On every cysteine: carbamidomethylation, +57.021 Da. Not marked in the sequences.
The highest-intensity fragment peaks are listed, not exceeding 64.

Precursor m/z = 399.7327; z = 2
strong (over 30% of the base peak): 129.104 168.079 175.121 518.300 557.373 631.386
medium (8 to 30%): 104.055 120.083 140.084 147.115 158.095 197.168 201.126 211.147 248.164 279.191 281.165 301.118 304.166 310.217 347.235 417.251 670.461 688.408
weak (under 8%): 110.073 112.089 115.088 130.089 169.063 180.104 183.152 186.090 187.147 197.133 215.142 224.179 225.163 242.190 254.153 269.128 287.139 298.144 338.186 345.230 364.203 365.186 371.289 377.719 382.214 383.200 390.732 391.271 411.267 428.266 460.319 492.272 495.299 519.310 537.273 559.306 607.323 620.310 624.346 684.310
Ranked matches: not identified
Measured neutral mass: 797.451 Da

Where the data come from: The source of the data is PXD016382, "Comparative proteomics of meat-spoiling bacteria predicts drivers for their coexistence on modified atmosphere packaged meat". Sample details: material: bacterial cells; medium: meat simulation medium; time: exponential growth phase. The proteins were cleaved with trypsin. The instrument was Q Exactive HF-X, and the fragmentation method was HCD.